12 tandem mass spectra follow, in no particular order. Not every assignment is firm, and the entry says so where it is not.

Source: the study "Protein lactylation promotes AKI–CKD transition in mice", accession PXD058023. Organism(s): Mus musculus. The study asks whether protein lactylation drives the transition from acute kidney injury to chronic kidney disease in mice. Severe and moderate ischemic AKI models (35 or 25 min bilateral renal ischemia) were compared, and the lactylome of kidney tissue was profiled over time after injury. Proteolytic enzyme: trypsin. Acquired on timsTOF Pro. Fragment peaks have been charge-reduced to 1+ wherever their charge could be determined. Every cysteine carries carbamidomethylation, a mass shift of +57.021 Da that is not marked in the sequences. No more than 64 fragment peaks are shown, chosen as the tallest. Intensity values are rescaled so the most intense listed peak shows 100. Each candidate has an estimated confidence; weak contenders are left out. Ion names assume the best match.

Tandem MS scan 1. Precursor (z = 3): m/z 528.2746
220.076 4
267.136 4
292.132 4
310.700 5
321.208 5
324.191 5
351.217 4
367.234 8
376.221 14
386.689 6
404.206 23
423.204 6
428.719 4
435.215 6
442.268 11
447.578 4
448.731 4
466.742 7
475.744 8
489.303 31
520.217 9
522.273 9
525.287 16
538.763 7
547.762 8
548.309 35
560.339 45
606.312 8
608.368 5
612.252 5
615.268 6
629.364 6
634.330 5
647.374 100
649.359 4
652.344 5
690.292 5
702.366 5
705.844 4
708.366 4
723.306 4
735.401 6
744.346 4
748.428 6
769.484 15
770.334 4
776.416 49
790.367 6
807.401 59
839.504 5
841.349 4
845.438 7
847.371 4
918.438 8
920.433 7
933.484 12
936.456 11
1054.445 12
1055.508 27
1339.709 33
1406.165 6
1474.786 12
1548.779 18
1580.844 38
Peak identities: y3 = 376.22 | y4 = 489.30 | y5 = 560.34 | y7 = 807.40 | y7²⁺ = 404.21 | b4 = 548.31 | b5 = 647.37 | b5²⁺ = 324.19 | b6 = 776.42 | b7 = 936.46 | b9²⁺ = 547.76 | y7-NH3 = 790.37 | b3-H2O = 367.23 | b5-H2O = 629.36 | b7-H2O = 918.44 | b9-H2O²⁺ = 538.76 | a6 = 748.43 | prec-H2O³⁺ = 522.27 | internal K(hib)YVE = 606.31
Peptide call: AVK(hib)YVECSALTQK (prob. 85%)
Modified residues: hydroxyisobutyrylation on K3; Bonds covered: 7 of 12; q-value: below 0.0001; Protein match: Cell division control protein 42 homolog (Cdc42, P60766); Residues whose order the peaks leave open: A1-Y4, T11-K13

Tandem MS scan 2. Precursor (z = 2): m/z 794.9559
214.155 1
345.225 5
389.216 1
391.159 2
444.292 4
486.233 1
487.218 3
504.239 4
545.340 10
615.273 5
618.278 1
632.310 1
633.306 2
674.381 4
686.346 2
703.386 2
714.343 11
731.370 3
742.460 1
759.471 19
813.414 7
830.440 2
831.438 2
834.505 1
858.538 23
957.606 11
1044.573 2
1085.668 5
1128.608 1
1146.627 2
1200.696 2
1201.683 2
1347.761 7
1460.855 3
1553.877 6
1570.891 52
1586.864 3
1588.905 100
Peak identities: y3 = 345.23 | y4 = 444.29 | y5 = 545.34 | y6 = 759.47 | y7 = 858.54 | y8 = 957.61 | y9 = 1085.67 | y10 = 1200.70 | y11 = 1347.76 | y11²⁺ = 674.38 | y12 = 1460.86 | b3 = 389.22 | b4 = 504.24 | b5 = 632.31 | b6 = 731.37 | b7 = 830.44 | b8 = 1044.57 | b4-H2O = 486.23 | b4-NH3 = 487.22 | b5-NH3 = 615.27 | b6-NH3 = 714.34 | b7-NH3 = 813.41 | a2 = 214.16 | prec = 1588.91 | internal FDQ = 391.16 | b7 M+1 = 831.44
Peptide call: QLFDQVVK(hib)TVGLR (prob. 90%)
Modified residues: hydroxyisobutyrylation on K8; Bonds covered: 10 of 12; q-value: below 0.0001; Protein match: Radixin (Rdx, P26043); Residues whose order the peaks leave open: G11-R13

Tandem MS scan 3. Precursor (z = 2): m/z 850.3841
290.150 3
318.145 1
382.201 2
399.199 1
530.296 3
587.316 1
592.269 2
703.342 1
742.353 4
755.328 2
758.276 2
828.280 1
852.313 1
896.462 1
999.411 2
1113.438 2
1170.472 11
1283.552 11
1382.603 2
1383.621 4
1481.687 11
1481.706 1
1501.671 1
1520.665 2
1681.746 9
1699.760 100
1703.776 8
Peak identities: y6 = 592.27 | y7 = 755.33 | y10 = 1113.44 | y11 = 1170.47 | y12 = 1283.55 | y13 = 1382.60 | y14 = 1481.69 | b2 = 318.15 | b4 = 530.30 | b5 = 587.32 | b3-H2O = 399.20 | a2 = 290.15 | prec = 1699.76
Peptide call: W(diox)VVIGDENYGEGSSR (prob. 90%)
Modified residues: dioxidation on W1; Bonds covered: 7 of 14; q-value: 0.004; Protein match: Aconitate hydratase, mitochondrial (Aco2, Q99KI0); Residues whose order the peaks leave open: D6-N8, G10-R15

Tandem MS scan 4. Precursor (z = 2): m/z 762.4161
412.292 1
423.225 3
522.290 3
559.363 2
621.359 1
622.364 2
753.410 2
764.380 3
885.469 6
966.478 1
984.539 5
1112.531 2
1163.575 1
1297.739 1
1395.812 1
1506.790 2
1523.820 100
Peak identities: y8 = 1112.53 | b4 = 412.29 | b5 = 559.36 | b10 = 1163.58 | prec-H2O²⁺ = 753.41 | prec = 1523.82
Peptide call: KAVLFCLSEDK(hib)K (prob. 30%); KAVLFCLSEDKK(hib) (prob. 10%)

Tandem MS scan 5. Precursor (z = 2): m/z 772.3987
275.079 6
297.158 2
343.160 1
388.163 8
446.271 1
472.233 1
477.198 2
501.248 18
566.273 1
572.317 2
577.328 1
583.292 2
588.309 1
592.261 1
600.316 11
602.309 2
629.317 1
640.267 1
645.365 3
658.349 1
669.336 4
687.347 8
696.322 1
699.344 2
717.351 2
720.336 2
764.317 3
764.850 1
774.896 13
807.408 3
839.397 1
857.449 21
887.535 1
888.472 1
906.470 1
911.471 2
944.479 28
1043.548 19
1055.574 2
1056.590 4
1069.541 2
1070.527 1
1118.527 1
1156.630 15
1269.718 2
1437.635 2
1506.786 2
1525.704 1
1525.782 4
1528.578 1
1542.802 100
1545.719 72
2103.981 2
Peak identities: y6 = 645.37 | y8 = 857.45 | y9 = 944.48 | y10 = 1043.55 | y11 = 1156.63 | y12 = 1269.72 | b2 = 275.08 | b3 = 388.16 | b4 = 501.25 | b5 = 600.32 | b6 = 687.35 | b5-NH3 = 583.29 | b6-H2O = 669.34 | a5 = 572.32
Peptide call: NCIIVSPDAGGAK(hib)R (prob. 35%)

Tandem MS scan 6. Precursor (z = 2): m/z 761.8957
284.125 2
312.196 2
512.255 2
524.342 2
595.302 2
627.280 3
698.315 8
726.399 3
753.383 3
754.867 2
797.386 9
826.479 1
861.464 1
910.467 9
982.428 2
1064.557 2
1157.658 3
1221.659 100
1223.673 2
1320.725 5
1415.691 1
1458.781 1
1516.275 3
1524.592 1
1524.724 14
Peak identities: y4 = 512.26 | y5 = 627.28 | y6 = 698.32 | y7 = 797.39 | y8 = 910.47 | y10 = 1221.66 | y11 = 1320.73 | b6 = 726.40 | y10-CH4SO = 1157.66 | b3-H2O = 284.13 | b5-H2O = 595.30 | prec-NH3²⁺ = 753.38 | internal VPK(hib)L = 524.34
Peptide call: DSVPK(hib)LVADFM(ox)AK (prob. 90%)
Modified residues: hydroxyisobutyrylation on K5 and oxidation on M11; Bonds covered: 7 of 12; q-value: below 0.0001; Protein match: Alcohol dehydrogenase 1 (Adh1, P00329); Residues whose order the peaks leave open: D1-S2, P4-K5, F10-K13

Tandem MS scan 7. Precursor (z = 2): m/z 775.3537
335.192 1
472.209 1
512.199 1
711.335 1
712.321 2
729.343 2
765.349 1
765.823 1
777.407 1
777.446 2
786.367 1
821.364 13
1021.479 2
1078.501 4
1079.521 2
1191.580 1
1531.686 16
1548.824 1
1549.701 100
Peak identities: y3 = 335.19 | y8 = 821.36 | y9 = 1021.48 | y10 = 1078.50 | y11 = 1191.58 | b4 = 472.21 | b6 = 729.34 | b7 = 786.37 | b5-NH3 = 512.20 | b6-NH3 = 712.32 | prec = 1549.70
Peptide call: QDDLGK(lac)GGNEESTK (prob. 75%)

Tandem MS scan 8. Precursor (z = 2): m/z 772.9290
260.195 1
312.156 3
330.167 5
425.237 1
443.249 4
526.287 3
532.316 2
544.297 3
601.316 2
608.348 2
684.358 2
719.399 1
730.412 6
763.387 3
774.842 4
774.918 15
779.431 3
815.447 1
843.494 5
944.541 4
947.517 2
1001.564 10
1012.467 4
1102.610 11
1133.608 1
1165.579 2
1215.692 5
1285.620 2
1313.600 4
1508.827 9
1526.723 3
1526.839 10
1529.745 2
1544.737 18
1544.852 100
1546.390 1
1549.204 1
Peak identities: y2 = 260.20 | y6 = 730.41 | y7 = 843.49 | y8 = 944.54 | y9 = 1001.56 | y10 = 1102.61 | y11 = 1215.69 | y11²⁺ = 608.35 | b2 = 330.17 | b3 = 443.25 | b4 = 544.30 | b5 = 601.32 | b7 = 815.45 | b2-H2O = 312.16 | b3-H2O = 425.24 | b4-H2O = 526.29 | b6-H2O = 684.36 | prec = 1544.85
Peptide call: EK(lac)LTGTIQNDILK (prob. 75%)

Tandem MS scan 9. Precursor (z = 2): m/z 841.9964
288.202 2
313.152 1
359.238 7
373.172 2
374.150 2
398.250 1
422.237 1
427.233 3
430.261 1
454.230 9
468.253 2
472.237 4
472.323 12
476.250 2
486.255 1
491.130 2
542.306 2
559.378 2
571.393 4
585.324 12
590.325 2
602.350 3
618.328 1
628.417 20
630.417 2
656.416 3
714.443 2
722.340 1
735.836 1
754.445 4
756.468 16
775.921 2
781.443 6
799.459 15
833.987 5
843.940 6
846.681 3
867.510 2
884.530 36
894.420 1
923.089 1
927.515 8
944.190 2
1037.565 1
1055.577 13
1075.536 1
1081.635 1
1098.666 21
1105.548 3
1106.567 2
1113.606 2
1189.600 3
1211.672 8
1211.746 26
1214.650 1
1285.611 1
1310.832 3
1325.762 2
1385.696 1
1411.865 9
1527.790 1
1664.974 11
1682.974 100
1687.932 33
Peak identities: y2 = 288.20 | y3 = 359.24 | y4 = 472.32 | y5 = 571.39 | y6 = 628.42 | y7 = 756.47 | y8 = 884.53 | y9 = 1098.67 | y10 = 1211.75 | y11 = 1310.83 | y12 = 1411.87 | b4 = 373.17 | b5 = 472.24 | b6 = 585.32 | b7 = 799.46 | b8 = 927.52 | b9 = 1055.58 | b11 = 1211.67 | y8-NH3 = 867.51 | y9-NH3 = 1081.64 | b5-H2O = 454.23 | b7-H2O = 781.44 | b9-H2O = 1037.57 | prec = 1682.97
Peptide call: AAETVLK(hib)QQGVLALR (prob. 90%)
Modified residues: hydroxyisobutyrylation on K7; Bonds covered: 11 of 14; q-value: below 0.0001; Protein match: Methionine--tRNA ligase, cytoplasmic (Mars1, Q68FL6); Residues whose order the peaks leave open: A1-E3, L14-R15

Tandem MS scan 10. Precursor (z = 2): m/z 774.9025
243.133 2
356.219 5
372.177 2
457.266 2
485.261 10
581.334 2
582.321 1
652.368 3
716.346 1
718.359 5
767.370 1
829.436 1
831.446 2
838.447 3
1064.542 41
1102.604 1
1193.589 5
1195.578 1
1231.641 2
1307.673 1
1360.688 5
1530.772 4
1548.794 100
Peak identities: y4 = 581.33 | y5 = 652.37 | y6 = 838.45 | y8 = 1064.54 | y9 = 1193.59 | y11²⁺ = 718.36 | b2 = 243.13 | b3 = 356.22 | b4 = 485.26 | b5 = 582.32 | a4 = 457.27 | prec = 1548.79 | internal EIE = 372.18
Peptide call: LEIEPEWAYGK(hib)K (prob. 80%)

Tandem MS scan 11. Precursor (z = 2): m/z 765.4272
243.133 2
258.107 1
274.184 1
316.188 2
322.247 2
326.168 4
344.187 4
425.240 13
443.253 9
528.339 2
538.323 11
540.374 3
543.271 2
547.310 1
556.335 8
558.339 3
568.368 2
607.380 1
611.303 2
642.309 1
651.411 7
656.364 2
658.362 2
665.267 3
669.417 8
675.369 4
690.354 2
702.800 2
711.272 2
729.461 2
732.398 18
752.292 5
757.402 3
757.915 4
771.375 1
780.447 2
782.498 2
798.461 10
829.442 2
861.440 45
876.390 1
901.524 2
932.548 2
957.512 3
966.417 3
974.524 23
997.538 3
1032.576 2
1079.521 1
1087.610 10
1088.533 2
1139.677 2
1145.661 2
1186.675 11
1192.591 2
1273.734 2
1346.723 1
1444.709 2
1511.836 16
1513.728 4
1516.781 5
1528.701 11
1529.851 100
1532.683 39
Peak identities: y2 = 274.18 | y7 = 732.40 | y8 = 861.44 | y9 = 974.52 | y10 = 1087.61 | y11 = 1186.68 | b3 = 443.25 | b4 = 556.34 | b5 = 669.42 | b6 = 798.46 | b2-H2O = 326.17 | b3-H2O = 425.24 | b4-H2O = 538.32 | b5-H2O = 651.41 | b6-H2O = 780.45 | a2 = 316.19 | a4 = 528.34 | prec = 1529.85 | internal IE = 243.13 | internal K(hib)VLI = 540.37
Peptide call: EK(hib)VLIEGSINSVR (prob. 85%)
Modified residues: hydroxyisobutyrylation on K2; Bonds covered: 6 of 12; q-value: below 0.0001; Protein match: Actin-related protein 2/3 complex subunit 4 (Arpc4, P59999); Residues whose order the peaks leave open: E1-K2, G7-S11, V12-R13

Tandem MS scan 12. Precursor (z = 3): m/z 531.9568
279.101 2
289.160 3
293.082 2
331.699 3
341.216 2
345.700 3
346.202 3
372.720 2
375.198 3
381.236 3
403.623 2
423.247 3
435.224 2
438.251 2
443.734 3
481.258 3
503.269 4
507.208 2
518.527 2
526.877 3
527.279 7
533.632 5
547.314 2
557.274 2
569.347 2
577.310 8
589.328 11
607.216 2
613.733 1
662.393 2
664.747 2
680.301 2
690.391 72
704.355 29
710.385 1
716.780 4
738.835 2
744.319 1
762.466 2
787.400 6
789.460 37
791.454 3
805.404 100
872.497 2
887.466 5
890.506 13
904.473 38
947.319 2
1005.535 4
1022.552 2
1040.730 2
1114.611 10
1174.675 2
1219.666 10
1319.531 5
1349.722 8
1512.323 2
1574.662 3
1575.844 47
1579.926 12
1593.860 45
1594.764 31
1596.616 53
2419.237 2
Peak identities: y3 = 375.20 | y4 = 589.33 | y5 = 704.36 | y6 = 805.40 | y7 = 904.47 | y9 = 1114.61 | b5 = 577.31 | b5²⁺ = 289.16 | b6 = 690.39 | b6²⁺ = 345.70 | b7 = 789.46 | b8 = 890.51 | b9 = 1005.54 | b9²⁺ = 503.27 | b10 = 1219.67 | y6-H2O = 787.40 | y7-H2O²⁺ = 443.73 | b8-H2O = 872.50 | a6 = 662.39 | prec = 1593.86
Peptide call: RPPEPLVTDK(hib)EAR (prob. 90%)
Modified residues: hydroxyisobutyrylation on K10; Bonds covered: 7 of 12; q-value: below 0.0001; Protein match: All-trans-retinol 13,14-reductase (Retsat, Q64FW2); Residues whose order the peaks leave open: R1-E4, E11-R13